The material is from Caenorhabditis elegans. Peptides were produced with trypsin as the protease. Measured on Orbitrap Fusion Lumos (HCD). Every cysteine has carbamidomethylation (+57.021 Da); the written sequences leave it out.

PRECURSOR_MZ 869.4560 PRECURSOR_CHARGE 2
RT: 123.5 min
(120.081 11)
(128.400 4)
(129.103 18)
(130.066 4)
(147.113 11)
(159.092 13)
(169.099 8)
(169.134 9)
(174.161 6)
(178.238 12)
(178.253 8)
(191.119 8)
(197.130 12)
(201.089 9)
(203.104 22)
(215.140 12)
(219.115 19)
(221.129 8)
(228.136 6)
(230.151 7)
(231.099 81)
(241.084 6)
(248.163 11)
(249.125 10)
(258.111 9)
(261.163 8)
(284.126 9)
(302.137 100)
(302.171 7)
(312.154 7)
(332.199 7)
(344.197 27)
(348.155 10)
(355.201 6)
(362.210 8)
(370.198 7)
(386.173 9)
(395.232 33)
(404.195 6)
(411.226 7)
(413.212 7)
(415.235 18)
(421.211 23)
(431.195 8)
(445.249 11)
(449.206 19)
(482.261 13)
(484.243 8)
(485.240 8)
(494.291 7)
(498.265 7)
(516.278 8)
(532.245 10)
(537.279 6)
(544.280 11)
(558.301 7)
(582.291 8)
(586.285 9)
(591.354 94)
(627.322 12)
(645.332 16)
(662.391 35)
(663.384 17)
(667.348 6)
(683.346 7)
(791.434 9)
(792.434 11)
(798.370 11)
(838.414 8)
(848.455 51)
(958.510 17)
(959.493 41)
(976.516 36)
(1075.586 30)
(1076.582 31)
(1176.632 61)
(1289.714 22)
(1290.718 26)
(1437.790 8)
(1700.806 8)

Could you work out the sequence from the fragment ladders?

The precursor, m/z 869.4560 with charge state 2+, has neutral mass 1736.897 Da.

We read the y series from the C-terminus, starting from water plus a proton (19.018):
y1 147.113: +128.095 = K
y2 248.163: +101.050 = T
y3 395.232: +147.069 = F
y5 591.354: +196.122 = a gap that fits P + V (order open)
y6 662.391: +71.037 = A
y7 791.434: +129.043 = E
y8 848.455: +57.021 = G
y9 976.516: +128.061 = Q
y10 1075.586: +99.070 = V
y11 1176.632: +101.046 = T
y12 1289.714: +113.082 = L/I
Final y -> MH+: 448.19 = a stretch of undetermined residues

Reading from the N-terminal end, the b series starts at a proton (1.007):
b2 231.099: +230.092 = a gap that fits E + T, or M + V (order open)
b3 302.137: +71.038 = A
b4 449.206: +147.069 = F

From these steps alone: [230.092]AFLTVQGEA[196.122]FTK. Leu and Ile weigh the same, so both are written L.

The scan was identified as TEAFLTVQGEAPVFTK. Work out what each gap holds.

- TE: calculated 230.090, observed 230.092
- PV: calculated 196.121, observed 196.122
The whole peptide comes to 1736.899 Da, against 1736.897 measured.

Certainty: 99%
Peak annotations: 147.11 = y1 | 248.16 = y2 | 395.23 = y3 | 591.35 = y5 | 662.39 = y6 | 791.43 = y7 | 848.46 = y8 | 976.52 = y9 | 1075.59 = y10 | 1176.63 = y11 | 1289.71 = y12 | 231.10 = b2 | 302.14 = b3 | 449.21 = b4 | 129.10 = y1-H2O | 230.15 = y2-H2O | 958.51 = y9-H2O | 959.49 = y9-NH3 | 284.13 = b3-H2O | 431.20 = b4-H2O | 544.28 = b5-H2O | 645.33 = b6-H2O | 203.10 = a2 | 421.21 = a4 | 169.10 = int. AP | 169.13 = int. PV-CO | 191.12 = int. AF-CO | 197.13 = int. PV | 201.09 = int. EA | 215.14 = int. LT | 219.12 = int. AF | 221.13 = int. FT-CO | 228.14 = int. VQ | 249.13 = int. FT | 258.11 = int. GEA | 261.16 = int. FL | 332.20 = int. AFL | 344.20 = int. PVF | 348.16 = int. EAF | 362.21 = int. FLT | 415.24 = int. APVF | 445.25 = int. PVFT | 120.08 = imm F | 1076.58 = y10 M+1 | 1290.72 = y12 M+1